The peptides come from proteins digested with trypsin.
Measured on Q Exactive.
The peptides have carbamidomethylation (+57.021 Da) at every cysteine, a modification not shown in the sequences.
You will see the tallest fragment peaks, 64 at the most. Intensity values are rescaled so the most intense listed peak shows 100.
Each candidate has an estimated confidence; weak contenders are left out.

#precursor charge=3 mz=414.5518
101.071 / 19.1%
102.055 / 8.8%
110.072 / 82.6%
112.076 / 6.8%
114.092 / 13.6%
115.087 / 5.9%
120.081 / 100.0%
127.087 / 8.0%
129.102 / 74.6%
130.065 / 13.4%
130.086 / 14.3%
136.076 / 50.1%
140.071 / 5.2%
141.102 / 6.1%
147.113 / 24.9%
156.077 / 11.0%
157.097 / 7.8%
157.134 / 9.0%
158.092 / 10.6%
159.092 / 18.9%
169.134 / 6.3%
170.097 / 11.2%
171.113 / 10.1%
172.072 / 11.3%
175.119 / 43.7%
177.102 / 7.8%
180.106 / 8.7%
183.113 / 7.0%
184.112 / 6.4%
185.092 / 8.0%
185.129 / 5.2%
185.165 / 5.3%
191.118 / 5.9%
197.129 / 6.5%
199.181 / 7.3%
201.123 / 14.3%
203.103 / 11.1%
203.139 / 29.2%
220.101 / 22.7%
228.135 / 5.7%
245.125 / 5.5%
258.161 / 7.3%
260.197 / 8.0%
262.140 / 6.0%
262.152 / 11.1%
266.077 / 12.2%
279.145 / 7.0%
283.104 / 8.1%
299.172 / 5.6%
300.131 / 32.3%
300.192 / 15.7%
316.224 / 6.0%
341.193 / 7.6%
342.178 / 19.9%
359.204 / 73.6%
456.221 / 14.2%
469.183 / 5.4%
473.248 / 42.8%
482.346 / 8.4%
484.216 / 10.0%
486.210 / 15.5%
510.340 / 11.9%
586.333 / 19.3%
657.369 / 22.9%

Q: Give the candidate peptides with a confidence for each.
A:
1. NGQWVALNPSR (prob. 99%)

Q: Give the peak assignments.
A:
y1: 175.119
y2: 262.152
y3: 359.204
y3++: 180.106
y4: 473.248
y5: 586.333
y6: 657.369
b2: 172.072
b3: 300.131
b4: 486.210
y1-NH3: 158.092
y2-NH3: 245.125
y3-H2O: 341.193
y3-NH3: 342.178
y4-NH3: 456.221
b3-NH3: 283.104
b4-NH3: 469.183
int. ALN: 299.172
imm(Q): 101.071
imm(W): 159.092

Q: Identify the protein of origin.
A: Complement factor H (CFH, F7E3H8), residues 76 to 86.

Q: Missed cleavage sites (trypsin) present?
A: Missed cleavages: none.

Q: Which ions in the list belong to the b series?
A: b2, b3 and b4.